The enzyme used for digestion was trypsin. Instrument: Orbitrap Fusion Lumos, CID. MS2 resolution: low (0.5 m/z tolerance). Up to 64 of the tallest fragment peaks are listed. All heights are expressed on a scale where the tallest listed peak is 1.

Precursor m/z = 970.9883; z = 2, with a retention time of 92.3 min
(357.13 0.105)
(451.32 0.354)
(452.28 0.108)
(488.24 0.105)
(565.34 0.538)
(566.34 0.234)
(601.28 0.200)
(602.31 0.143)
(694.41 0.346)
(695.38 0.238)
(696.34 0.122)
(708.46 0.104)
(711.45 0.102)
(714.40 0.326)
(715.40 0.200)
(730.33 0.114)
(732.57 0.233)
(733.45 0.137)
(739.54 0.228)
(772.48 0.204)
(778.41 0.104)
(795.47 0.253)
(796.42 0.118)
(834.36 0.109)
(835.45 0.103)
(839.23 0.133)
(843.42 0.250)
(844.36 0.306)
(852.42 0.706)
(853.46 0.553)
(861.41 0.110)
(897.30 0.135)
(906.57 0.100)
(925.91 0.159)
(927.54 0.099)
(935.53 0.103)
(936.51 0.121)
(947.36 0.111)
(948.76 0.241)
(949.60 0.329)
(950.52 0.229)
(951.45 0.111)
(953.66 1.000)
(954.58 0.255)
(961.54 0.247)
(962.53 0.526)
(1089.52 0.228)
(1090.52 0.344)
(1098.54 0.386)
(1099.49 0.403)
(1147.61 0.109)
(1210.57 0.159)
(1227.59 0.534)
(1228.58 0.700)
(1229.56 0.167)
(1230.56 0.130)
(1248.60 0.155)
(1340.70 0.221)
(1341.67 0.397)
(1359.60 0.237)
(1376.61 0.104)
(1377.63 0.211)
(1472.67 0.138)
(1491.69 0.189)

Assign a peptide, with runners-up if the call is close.
IDQLMIEMDGTENK(tmtpro)
Confidence: high, 99%

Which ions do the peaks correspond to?
451.32	y1
565.34	y2
694.41	y3
795.47	y4
852.42	y5
1098.54	y7
1227.59	y8
1340.70	y9
357.13	b3
601.28	b5
714.40	b6
843.42	b7
1089.52	b9
1376.61	b12
778.41	y4-NH3
1210.57	y8-NH3
1359.60	b12-NH3
1472.67	b13-H2O
566.34	y2 iso1
796.42	y4 iso1

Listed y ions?
y1, y2, y3, y4, y5, y7, y8 and y9.

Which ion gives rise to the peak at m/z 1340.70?
The ion observed at m/z 1340.70 is y9. It represents the last 9 residues (IEMDGTENK), charge 1+.

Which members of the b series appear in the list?
b3, b5, b6, b7, b9 and b12.

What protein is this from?
Alpha-enolase (Eno1, P04764), residues 90 to 103; the same sequence is also encoded elsewhere (other genes: 4).